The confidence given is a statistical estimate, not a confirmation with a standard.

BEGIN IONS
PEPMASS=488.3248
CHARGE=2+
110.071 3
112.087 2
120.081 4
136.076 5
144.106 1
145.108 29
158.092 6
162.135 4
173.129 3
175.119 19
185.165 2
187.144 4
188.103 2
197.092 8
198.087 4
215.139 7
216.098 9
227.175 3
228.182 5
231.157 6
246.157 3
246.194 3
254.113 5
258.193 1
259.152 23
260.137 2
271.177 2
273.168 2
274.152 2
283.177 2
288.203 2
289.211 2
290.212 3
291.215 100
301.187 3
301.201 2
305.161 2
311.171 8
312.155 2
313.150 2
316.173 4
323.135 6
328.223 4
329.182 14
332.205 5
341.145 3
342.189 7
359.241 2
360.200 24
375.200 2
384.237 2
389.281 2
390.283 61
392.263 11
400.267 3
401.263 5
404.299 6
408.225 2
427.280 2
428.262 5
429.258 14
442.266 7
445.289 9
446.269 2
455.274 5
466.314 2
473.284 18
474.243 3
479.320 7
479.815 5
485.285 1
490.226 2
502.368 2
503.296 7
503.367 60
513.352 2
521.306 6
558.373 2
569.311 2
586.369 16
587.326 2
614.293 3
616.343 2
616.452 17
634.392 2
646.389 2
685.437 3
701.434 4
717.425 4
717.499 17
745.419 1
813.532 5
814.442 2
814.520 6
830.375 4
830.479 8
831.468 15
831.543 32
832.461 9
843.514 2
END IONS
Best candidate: [iTRAQ4plex]-AGSIVLK[iTRAQ4plex]
Confidence in the match: moderate, 80%
Alternative assignments: something unlisted (very weak, 20%)
Precursor neutral mass: 974.635 Da
Fragment annotation: 145.11 tag ion, 273.17 b2, 291.22 y1, 332.21 a3, 342.19 b3-H2O, 360.20 b3, 404.30 y2, 445.29 a4, 455.27 b4-H2O, 473.28 b4, 479.32 p-H2O^2, 479.82 p-NH3^2, 503.37 y3, 616.45 y4, 685.44 b6

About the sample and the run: The sample comes from Mus musculus. Enzyme: trypsin. Source instrument: Q Exactive.